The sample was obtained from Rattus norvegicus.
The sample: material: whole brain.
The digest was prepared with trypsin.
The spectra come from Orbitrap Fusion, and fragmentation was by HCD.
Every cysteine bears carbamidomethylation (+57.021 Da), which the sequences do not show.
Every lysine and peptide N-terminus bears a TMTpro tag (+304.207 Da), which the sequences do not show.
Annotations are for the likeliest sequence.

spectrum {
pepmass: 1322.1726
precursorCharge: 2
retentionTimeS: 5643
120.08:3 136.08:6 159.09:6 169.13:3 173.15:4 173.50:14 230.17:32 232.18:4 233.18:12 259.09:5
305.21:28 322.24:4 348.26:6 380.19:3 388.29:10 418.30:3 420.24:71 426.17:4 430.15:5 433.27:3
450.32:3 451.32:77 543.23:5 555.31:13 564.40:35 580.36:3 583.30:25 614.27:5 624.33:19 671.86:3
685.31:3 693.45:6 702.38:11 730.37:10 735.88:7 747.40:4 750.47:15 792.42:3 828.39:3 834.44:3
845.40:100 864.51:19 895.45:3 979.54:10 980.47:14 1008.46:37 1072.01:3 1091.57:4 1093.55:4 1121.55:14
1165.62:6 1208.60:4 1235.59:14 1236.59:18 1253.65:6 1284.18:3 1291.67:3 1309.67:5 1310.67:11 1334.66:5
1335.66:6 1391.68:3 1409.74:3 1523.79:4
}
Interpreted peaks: y1 +K 451.32, y2 +L 564.40, y3 +E 693.45, y4 +G 750.47, y5 +N 864.51, y6 +D 979.54, y7 +W 1165.62, y9 +GS 1309.67, b1 +D 420.24, b2 +Y 583.30, b3 +F 730.37, b4 +D 845.40, b5 +Y 1008.46, b6 +I 1121.55, b7 +N 1235.59, b8 +V 1334.66, b9 +G 1391.68, y9-H2O 1291.67, a2 555.31, a3 702.38, a5 980.47, a6 1093.55, YFD internal 426.17, F immonium 120.08, Y immonium 136.08, W immonium 159.09, cleaved tag 305.21, b7 isotope 1236.59, b8 isotope 1335.66
Match: DYFDYINVGSWDNGELK (highly likely, 90%)
PTMs: only the fixed ones | Chemical formula: C109[13C]14H177N23[15N]4O37 | Precursor error: +5.9 ppm | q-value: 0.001 | Observed mass: 2642.331 Da | Order not shown by the fragments: none